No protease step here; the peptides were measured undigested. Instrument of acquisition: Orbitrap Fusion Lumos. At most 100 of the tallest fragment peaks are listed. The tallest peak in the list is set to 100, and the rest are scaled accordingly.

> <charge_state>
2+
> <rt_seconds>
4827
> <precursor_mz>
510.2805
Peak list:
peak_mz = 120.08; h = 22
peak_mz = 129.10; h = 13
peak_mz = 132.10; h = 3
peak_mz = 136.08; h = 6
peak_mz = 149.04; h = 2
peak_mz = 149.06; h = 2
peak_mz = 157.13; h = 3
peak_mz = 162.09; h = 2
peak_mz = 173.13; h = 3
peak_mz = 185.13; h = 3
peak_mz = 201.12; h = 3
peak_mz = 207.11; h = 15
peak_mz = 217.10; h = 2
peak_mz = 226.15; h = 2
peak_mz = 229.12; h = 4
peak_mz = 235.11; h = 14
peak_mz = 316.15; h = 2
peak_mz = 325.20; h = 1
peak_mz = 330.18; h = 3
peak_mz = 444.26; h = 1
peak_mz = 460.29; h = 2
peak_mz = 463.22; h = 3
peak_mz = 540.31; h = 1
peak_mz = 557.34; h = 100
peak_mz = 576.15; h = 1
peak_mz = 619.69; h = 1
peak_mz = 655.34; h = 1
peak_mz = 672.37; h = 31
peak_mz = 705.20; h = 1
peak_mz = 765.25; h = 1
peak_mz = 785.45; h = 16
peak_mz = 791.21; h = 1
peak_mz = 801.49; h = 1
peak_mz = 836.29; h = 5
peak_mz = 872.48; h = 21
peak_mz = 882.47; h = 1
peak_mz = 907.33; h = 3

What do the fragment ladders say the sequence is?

The neutral mass of the precursor (m/z 510.2805, 2+) is 1018.546 Da.

The y ladder begins at 19.018 (water plus a proton) and is read from the C-terminus:
y1 132.10: +113.08 = L/I
y 460.29: +328.19 = a gap (residues unknown)
y 557.34: +97.05 = P
y 672.37: +115.03 = D
y 785.45: +113.08 = L/I
y 872.48: +87.03 = S
Subtract the last y ion from the whole peptide (MH+): 147.07 = F

Series: b; read from: N-terminus; start: a proton (1.007):
b2 235.11: +234.10 = a gap that could be A + Y, or F + S, or H + P
b4 463.22: +228.11 = a gap that could be D + L/I, or E + V, or M + P

Combined: FSLDP(328.19 Da)L. These steps give only the mass of each gap. I and L are not distinguished.

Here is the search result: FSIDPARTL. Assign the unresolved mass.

- ART: calculated 328.186, observed 328.19
The whole peptide comes to 1018.545 Da, against 1018.546 measured.

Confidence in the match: 0.99
Peak assignments: 120.08 F immonium, 132.10 y1, 173.13 int(SI-CO), 201.12 int(SI), 207.11 a2, 217.10 b2-H2O, 229.12 int(ID), 235.11 b2, 316.15 int(SID), 325.20 int(PAR), 330.18 b3-H2O, 460.29 y4, 463.22 b4, 540.31 y5-NH3, 557.34 y5, 655.34 y6-NH3, 672.37 y6, 785.45 y7, 872.48 y8